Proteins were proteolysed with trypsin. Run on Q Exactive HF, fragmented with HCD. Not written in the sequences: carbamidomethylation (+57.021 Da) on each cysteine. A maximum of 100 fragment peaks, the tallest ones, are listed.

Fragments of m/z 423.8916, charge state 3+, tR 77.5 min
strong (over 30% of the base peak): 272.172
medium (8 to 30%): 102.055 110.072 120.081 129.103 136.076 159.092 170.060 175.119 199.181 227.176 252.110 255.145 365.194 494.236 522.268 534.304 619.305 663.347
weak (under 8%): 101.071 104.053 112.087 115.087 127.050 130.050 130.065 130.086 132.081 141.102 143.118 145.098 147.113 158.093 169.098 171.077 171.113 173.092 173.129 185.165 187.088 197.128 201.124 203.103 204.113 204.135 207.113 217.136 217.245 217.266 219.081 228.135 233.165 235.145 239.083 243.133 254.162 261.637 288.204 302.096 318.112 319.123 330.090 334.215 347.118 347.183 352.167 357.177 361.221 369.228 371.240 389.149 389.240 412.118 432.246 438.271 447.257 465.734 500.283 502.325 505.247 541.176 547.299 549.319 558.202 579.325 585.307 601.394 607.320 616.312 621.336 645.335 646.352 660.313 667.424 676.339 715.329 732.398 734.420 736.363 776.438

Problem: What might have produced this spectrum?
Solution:
#1 HNIEIEYVPR, 99%

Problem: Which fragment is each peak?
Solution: y(1) 175.119, y(2) 272.172, y(3) 371.240, y(4) 534.304, y(5) 663.347, y(6) 776.438, b(2) 252.110, b(3) 365.194, b(4) 494.236, b(5) 607.320, b(6) 736.363, y(1)-NH3 158.093, y(2)-H2O 254.162, y(2)-NH3 255.145, y(5)-H2O 645.335, b(3)-H2O 347.183, a(5) 579.325, internal-VP 197.128, internal-NI 228.135, internal-IE 243.133, internal-NIE 357.177, imm E 102.055, imm H 110.072, imm R-NH3 112.087, imm Y 136.076

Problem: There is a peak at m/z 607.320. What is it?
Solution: The annotation at m/z 607.320 is b(5), which stands for the first 5 residues (HNIEI), charge 1+.

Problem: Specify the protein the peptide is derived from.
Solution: Leucine-rich repeat and immunoglobulin-like domain-containing nogo receptor-interacting protein 1 (LINGO1, Q96FE5), residues 591 to 600.